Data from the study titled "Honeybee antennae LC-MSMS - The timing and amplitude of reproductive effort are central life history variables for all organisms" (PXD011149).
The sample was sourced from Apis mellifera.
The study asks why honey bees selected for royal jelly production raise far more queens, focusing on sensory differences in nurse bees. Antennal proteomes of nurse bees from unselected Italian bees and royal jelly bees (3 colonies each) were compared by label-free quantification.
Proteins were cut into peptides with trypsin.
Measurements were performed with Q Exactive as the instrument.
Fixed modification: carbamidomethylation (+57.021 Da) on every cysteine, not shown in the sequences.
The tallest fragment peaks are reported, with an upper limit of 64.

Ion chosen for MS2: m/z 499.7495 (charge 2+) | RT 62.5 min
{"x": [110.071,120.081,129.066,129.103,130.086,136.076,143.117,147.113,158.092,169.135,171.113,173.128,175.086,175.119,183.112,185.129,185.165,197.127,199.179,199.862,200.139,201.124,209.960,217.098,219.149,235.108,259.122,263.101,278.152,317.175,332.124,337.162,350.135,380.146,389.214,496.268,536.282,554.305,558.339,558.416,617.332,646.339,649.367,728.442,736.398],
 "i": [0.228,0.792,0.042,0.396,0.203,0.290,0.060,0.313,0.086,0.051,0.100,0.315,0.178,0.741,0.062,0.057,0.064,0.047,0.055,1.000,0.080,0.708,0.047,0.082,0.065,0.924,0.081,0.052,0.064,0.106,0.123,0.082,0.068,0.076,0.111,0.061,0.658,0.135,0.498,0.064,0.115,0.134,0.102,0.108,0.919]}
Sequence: DFSLFVDR
Reliability: tentative
Lower-ranked matches: DFSIFVDR (tentative)
These differ only by I and L, which have the same mass.
Peak labels under the best match: 235.108 (a2), 736.398 (y6), 120.081 (immonium F), 175.119 (y1), 201.124 (int(SL)), 536.282 (y4), 173.128 (int(SL-CO)), 332.124 (b3-H2O), 389.214 (y3), 649.367 (y5), 158.092 (y1-NH3), 350.135 (b3), 183.112 (int(SL-H2O)), 263.101 (b2)